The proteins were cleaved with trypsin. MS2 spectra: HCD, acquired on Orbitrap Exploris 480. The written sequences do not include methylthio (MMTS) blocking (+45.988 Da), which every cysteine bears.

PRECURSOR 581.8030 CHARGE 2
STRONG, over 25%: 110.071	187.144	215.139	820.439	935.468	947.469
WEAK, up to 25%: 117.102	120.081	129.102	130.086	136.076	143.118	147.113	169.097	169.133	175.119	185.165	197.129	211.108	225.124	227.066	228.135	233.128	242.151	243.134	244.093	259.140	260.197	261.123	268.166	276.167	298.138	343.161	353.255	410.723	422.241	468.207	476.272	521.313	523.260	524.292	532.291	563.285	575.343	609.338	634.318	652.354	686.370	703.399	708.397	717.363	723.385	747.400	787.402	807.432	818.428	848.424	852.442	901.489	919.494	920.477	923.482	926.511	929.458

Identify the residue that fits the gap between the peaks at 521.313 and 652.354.
It works out to 131.041, which fits methionine (M) (residue mass 131.040).

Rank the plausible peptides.
VQDPAMVQFK, probability 0.99

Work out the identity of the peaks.
* 120.081 = imm(F)
* 129.102 = y1-H2O
* 130.086 = y1-NH3
* 147.113 = y1
* 211.108 = b2-NH3
* 228.135 = b2
* 343.161 = b3
* 410.723 = y7++
* 422.241 = y3
* 521.313 = y4
* 523.260 = y9-H2O++
* 652.354 = y5
* 723.385 = y6
* 820.439 = y7
* 935.468 = y8